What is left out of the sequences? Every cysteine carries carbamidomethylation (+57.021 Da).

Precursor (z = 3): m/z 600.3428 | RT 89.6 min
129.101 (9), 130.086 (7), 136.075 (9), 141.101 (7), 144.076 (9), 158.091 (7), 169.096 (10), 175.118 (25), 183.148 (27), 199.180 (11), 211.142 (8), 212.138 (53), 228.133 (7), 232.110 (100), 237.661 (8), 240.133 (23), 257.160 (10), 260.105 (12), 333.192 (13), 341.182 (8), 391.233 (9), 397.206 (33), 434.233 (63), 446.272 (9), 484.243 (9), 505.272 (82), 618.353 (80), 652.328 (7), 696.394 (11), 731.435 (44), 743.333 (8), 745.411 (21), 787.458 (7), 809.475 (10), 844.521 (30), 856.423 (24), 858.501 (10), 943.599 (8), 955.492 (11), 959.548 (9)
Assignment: CVPIADSLVLLLAGTTR
Confidence in the match: firm, 99%
Runners-up: -
PTMs: only the fixed ones
Calculated monoisotopic mass: 1798.0023 Da
Precursor error: +2.4 ppm
Backbone bonds with an ion: 9 of 16
Residues whose order the peaks leave open: C1-V2, P3-S7, G14-T16
Assignments:
| m/z | ion |
|---|---|
| 175.118 | y1+ |
| 434.233 | y4+ |
| 505.272 | y5+ |
| 618.353 | y6+ |
| 731.435 | y7+ |
| 844.521 | y8+ |
| 943.599 | y9+ |
| 260.105 | b2+ |
| 743.333 | b7+ |
| 856.423 | b8+ |
| 955.492 | b9+ |
| 158.091 | y1-NH3+ |
| 232.110 | a2+ |
| 183.148 | internal PI-CO |
| 211.142 | internal PI |
| 397.206 | internal PIAD |

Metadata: The sample under study is from Phaeodactylum tricornutum. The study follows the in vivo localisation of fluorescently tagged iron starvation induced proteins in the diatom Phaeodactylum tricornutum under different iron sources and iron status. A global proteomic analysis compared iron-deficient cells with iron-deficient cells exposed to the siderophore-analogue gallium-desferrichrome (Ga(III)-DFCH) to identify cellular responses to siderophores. The sample: material: cells. Proteolysis was carried out with trypsin. Recorded on Q Exactive Plus.